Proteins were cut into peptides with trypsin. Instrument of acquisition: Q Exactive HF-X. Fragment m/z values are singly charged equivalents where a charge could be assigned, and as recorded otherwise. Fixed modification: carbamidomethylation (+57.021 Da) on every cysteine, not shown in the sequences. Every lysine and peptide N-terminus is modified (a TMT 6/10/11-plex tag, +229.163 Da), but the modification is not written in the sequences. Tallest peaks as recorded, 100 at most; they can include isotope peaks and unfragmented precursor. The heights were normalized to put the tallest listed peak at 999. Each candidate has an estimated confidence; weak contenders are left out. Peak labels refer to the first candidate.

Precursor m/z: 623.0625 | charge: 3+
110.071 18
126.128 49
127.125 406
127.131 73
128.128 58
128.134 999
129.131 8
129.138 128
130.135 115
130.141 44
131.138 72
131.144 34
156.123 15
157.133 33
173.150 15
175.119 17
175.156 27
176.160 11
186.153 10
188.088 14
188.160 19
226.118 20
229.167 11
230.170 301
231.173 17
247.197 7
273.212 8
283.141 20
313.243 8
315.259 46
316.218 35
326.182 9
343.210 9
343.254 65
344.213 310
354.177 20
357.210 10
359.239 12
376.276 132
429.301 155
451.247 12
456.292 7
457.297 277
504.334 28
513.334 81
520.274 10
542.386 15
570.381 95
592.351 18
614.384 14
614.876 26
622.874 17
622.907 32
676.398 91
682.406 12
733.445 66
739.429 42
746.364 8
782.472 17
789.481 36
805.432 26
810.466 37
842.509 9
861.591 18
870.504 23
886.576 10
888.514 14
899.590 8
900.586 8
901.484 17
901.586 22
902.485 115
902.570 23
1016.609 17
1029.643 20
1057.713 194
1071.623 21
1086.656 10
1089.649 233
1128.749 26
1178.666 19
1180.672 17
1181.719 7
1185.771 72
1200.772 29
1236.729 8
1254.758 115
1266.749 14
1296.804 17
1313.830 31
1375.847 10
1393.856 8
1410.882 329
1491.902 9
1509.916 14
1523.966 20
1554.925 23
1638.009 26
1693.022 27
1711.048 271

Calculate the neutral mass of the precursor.
1866.166 Da [(m/z − 1.00728) × 3].

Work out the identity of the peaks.
y1 +K (376.276); y2 +Q (504.334); y3 +K (861.591); y5 +PV (1057.713); y6 +A (1128.749); y7 +G (1185.771); y8 +Q (1313.830); y9 +P (1410.882); y10 +I (1523.966); b1 +N (344.213); b2 +I (457.297); b4 +PQ (682.406); b5 +G (739.429); b6 +A (810.466); b10 (1491.902); y8-NH3 (1296.804); y9-NH3 (1393.856); a1 (316.218); a2 (429.301); a6 (782.472); internal PQ (226.118); internal PQG (283.141); internal PQGA (354.177); tag ion (230.170); reporter ion (126.128); reporter ion (127.125); reporter ion (127.131); reporter ion (128.128); reporter ion (128.134); reporter ion (129.131); reporter ion (129.138); reporter ion (130.135); reporter ion (130.141); reporter ion (131.138); reporter ion (131.144); tag ion iso1 (231.173)

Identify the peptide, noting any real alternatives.
NIPQGAPVKQK
Chance of being right: 99%
Alternative assignments: none found

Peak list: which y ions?
y1, y2, y3, y5, y6, y7, y8, y9 and y10.

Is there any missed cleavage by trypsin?
The number of missed sites is 1: after K9.